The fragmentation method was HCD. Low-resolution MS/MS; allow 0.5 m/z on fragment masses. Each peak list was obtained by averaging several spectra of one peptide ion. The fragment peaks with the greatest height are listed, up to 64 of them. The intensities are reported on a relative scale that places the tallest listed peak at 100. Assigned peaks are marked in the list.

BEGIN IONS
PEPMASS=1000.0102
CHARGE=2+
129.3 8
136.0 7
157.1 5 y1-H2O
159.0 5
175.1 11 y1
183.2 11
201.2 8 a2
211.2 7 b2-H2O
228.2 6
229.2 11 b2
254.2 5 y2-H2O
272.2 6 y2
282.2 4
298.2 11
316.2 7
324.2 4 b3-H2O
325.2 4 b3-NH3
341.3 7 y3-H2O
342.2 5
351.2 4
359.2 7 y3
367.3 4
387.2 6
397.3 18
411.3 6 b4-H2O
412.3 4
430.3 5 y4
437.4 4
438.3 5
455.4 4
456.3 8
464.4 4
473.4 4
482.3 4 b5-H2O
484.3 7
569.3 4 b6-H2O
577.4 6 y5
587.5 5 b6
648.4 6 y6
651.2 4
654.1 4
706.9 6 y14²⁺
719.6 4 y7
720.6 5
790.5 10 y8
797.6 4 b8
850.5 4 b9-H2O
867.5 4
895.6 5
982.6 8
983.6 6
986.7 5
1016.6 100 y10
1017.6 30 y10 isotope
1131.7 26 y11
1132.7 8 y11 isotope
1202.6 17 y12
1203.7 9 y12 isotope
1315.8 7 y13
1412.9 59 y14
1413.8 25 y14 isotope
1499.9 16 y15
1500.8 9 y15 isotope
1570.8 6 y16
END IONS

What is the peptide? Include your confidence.
LDLSASPLADPEAAAFASPR
Estimated probability: 0.99